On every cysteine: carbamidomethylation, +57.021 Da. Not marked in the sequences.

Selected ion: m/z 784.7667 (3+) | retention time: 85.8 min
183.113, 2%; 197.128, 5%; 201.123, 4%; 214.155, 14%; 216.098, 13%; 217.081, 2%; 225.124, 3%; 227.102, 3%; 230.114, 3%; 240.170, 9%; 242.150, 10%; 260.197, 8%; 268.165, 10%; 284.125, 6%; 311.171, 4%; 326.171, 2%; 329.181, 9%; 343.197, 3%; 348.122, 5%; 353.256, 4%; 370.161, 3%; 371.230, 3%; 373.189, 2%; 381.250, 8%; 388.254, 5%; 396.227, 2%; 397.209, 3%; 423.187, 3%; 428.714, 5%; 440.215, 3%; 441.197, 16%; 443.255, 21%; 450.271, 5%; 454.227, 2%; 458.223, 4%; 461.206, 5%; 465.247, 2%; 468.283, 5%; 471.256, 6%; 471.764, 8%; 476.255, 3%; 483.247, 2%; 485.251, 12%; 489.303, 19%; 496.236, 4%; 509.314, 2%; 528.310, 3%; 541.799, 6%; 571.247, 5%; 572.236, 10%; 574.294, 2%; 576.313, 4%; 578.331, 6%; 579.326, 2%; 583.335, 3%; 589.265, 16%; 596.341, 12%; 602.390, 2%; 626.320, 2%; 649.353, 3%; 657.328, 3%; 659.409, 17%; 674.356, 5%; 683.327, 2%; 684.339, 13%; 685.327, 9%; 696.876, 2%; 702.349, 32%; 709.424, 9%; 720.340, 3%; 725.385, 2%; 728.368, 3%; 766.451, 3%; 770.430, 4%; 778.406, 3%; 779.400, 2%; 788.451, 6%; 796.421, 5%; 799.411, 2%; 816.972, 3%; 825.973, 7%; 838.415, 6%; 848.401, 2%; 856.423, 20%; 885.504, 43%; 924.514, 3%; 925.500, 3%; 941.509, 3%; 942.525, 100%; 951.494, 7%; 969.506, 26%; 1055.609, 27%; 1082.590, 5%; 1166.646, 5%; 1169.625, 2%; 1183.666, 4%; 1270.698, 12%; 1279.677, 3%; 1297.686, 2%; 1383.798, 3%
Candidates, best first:
1) QITDMLPGILSQLGPEGITQLK	almost certain
Modifications: none
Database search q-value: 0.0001
Source protein: Transcription factor BTF3 (PSYICH_LOCUS15410, A0A9P0GMB0)
Residues: 93-114
Protein's organism: Psylliodes chrysocephalus
Measured neutral mass: 2351.278 Da
Matched peaks: 183.113 [internal LS-H2O] | 201.123 [internal LS] | 214.155 [a2] | 216.098 [internal SQ] | 217.081 [internal TD] | 225.124 [b2-NH3] | 227.102 [internal PE] | 230.114 [internal TQ] | 242.150 [b2] | 260.197 [y2] | 268.165 [internal LPG] | 284.125 [internal GPE] | 311.171 [internal LSQ-H2O] | 326.171 [b3-NH3] | 329.181 [internal LSQ] | 343.197 [b3] | 348.122 [internal TDM] | 371.230 [y3-NH3] | 381.250 [internal LPGI] | 388.254 [y3] | 396.227 [internal QLGP] | 397.209 [internal LGPE] | 440.215 [b4-H2O] | 441.197 [b4-NH3] | 443.255 [y8(2+)] | 458.223 [b4] | 461.206 [internal ITDM] | 468.283 [internal PGILS] | 471.764 [y9(2+)] | 489.303 [y4] | 528.310 [y10(2+)] | 572.236 [b5-NH3] | 583.335 [y11-H2O(2+)] | 589.265 [b5] | 596.341 [internal PGILSQ] | 602.390 [y5] | 659.409 [y6] | 674.356 [a6] | 684.339 [b6-H2O] | 685.327 [b6-NH3] | 702.349 [b6] | 788.451 [y7] | 816.972 [y16-H2O(2+)] | 825.973 [y16(2+)] | 838.415 [b8-H2O] | 856.423 [b8] | 885.504 [y8] | 924.514 [y9-H2O] | 925.500 [y9-NH3] | 941.509 [a9] | 942.525 [y9] | 951.494 [b9-H2O] | 969.506 [b9] | 1055.609 [y10] | 1082.590 [b10] | 1166.646 [y11-NH3] | 1169.625 [b11] | 1183.666 [y11] | 1270.698 [y12] | 1279.677 [b12-H2O] | 1297.686 [b12]

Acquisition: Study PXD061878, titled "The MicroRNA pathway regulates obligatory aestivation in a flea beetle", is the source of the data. Sample: Psylliodes chrysocephalus. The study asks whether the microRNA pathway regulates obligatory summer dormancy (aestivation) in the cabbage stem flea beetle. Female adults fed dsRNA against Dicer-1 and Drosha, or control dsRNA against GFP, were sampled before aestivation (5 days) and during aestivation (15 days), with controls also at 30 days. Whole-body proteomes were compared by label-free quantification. Recorded for this sample: material: whole body, adult females (pool of 4). Protein digestion was performed with trypsin. MS instrument: Q Exactive | fragmentation: HCD.